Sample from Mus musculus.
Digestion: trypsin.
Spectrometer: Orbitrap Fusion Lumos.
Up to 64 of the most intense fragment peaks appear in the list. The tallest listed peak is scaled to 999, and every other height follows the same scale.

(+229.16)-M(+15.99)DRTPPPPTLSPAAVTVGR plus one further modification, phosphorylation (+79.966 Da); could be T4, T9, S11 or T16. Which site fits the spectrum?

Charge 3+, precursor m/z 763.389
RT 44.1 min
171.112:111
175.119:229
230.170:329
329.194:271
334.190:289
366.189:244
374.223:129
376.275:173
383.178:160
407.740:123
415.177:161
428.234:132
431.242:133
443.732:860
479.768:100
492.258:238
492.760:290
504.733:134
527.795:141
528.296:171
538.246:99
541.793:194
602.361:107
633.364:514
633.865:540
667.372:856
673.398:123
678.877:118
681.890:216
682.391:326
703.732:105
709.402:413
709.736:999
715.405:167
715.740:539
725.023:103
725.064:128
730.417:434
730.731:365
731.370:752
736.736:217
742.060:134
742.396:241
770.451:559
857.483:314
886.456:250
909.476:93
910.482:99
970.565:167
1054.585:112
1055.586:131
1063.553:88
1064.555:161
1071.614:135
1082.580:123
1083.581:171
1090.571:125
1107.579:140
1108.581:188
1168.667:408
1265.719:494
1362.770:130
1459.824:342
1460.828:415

The peptide is (+229.16)-M(+15.99)DRT(+79.97)PPPPTLSPAAVTVGR; the site is T4. Judged by y13^2+ at 633.364, y15^2+ at 730.417 and y13 at 1265.719, the fit is to T4 and not to T9. T4 fits y13^2+ at 633.364, y15^2+ at 730.417 and y13 at 1265.719; the alternative, S11, fails to. Judged by y13^2+ at 633.364, y8 at 770.451 and y13 at 1265.719, the fit is to T4 and not to T16.

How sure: high
Explained peaks:
* 731.37 = b4-98
* 770.45 = y8
* 633.87 = y13^2+ iso1
* 633.36 = y13^2+
* 1265.72 = y13
* 730.42 = y15^2+
* 1460.83 = y15 iso1
* 1168.67 = y12
* 730.73 = prec-98^3+
* 1459.82 = y15
* 230.17 = cleaved tag
* 682.39 = y14^2+ iso1
* 857.48 = y9
* 366.19 = b4-98^2+
* 742.40 = prec-64^3+ iso1
* 175.12 = y1
* 681.89 = y14^2+
* 528.30 = y11-17^2+ iso1
* 970.57 = y10
* 415.18 = b4^2+
* 527.80 = y11-17^2+
* 1071.61 = y11
* 742.06 = prec-64^3+
* 428.23 = b2-64
* 1055.59 = y11-17 iso1
* 1362.77 = y14
* 673.40 = y7
* 1054.59 = y11-17
* 171.11 = AV internal
* 602.36 = y6